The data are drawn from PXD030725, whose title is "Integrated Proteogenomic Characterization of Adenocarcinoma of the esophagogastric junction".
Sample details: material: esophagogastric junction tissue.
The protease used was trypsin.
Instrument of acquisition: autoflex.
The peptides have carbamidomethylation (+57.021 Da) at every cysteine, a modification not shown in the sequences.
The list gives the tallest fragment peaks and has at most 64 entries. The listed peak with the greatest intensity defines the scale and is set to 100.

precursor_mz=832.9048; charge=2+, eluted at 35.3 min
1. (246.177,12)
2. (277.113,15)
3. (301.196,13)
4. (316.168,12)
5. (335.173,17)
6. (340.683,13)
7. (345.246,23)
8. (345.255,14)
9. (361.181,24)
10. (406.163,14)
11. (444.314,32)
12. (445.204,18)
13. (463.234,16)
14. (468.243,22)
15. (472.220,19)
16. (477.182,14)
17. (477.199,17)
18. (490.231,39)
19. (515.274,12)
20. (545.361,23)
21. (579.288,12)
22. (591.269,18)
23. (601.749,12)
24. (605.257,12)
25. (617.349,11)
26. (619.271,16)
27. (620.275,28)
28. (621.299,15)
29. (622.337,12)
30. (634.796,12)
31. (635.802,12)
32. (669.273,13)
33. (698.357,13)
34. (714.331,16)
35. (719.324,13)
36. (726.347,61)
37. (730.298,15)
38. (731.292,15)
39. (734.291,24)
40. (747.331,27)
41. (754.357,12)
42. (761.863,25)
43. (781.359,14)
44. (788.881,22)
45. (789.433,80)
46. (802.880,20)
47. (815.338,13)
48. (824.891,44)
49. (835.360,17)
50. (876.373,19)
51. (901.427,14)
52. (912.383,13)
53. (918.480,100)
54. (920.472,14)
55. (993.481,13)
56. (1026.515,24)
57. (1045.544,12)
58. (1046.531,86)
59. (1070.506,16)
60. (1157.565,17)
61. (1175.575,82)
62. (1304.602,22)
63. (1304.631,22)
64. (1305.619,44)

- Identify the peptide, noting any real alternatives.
  AAAFEEQEN(+0.98)ETVVVK - 95%

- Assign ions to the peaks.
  {"246.18": "y2", "345.25": "y3", "361.18": "b4", "444.31": "y4", "472.22": "b5-H2O", "477.20": "int AFEE", "490.23": "b5", "545.36": "y5", "579.29": "y10-H2O²⁺", "619.27": "b6", "726.35": "y12²⁺", "730.30": "b7-NH3", "747.33": "b7", "761.86": "y13²⁺", "788.88": "y14-NH3²⁺", "789.43": "y7", "876.37": "b8", "918.48": "y8", "1046.53": "y9", "1157.57": "y10-H2O", "1175.58": "y10", "1304.63": "y11"}

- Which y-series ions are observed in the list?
  y2, y3, y4, y5, y7, y8, y9, y10, y11, y12 and y13.

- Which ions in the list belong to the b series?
  b4, b5, b6, b7 and b8.

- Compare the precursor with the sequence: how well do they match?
  Since the calculated m/z is 832.9043, the error works out to +0.6 ppm.

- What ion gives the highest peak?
  The peak at m/z 918.480 is assigned to y8, which represents the last 8 residues (ENETVVVK), charge 1+.